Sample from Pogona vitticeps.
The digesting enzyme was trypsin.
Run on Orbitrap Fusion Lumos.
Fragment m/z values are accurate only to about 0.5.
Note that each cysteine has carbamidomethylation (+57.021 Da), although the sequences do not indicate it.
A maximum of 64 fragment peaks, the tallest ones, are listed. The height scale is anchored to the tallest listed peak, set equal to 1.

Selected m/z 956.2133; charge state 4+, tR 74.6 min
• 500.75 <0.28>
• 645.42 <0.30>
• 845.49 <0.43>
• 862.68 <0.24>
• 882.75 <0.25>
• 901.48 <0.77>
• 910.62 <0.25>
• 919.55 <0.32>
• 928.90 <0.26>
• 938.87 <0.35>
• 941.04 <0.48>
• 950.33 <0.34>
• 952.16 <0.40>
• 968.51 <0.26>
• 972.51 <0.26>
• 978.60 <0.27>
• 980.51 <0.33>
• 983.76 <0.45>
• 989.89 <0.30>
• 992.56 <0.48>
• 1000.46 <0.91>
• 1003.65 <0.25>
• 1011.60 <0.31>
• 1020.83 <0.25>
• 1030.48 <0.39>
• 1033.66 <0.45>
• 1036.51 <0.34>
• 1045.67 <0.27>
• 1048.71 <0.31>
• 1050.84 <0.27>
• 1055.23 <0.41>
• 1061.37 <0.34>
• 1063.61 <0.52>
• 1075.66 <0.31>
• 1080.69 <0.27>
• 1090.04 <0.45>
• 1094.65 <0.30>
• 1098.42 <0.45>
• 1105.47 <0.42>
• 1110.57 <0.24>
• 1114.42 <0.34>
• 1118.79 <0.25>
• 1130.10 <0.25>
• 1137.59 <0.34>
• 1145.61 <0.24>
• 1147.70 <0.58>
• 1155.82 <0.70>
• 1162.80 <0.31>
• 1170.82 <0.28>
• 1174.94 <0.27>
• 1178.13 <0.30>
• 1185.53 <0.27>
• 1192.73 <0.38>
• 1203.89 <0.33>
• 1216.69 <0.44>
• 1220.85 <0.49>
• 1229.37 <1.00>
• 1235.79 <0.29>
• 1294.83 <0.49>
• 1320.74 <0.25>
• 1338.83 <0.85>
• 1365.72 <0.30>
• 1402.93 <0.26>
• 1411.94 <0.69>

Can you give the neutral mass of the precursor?
3820.824 Da, i.e. (m/z − 1.00728) × 4.

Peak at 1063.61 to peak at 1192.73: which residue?
Between the peaks lies a gap of 129.12, matching glutamate (E), for which the residue mass is 129.04.

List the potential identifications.
  RAAAEGGSSNVFSMFDQTQIQEFKEAFTVIDQNR [near certain]

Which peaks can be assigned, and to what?
y20^2 at 1229.37 | b11 at 1000.46 | b10 at 901.48 | y19^2 at 1155.82 | y23^2 at 1411.94 | b12 at 1147.70 | y9 at 1063.61 | y21^2 at 1294.83 | y8 at 992.56 | y18^2 at 1098.42 | y7 at 845.49 | y10 at 1192.73 | y5 at 645.42 | b22^2 at 1178.13 | b14 at 1365.72 | b11^2 at 500.75 | y9-18 at 1045.67 | a11 at 972.51 | y23-18^2 at 1402.93 | b18^2 at 928.90 | y11 at 1320.74

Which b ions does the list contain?
b10, b11, b12, b14, b18 and b22.

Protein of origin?
Myosin regulatory light chain 11 (MYL11, A0A6J0V8L8), residues 9 to 42.

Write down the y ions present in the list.
y5, y7, y8, y9, y10, y11, y18, y19, y20, y21 and y23.

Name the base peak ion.
m/z 1229.37 is assigned as y20^2, that is, the last 20 residues (FDQTQIQEFKEAFTVIDQNR), charge 2+.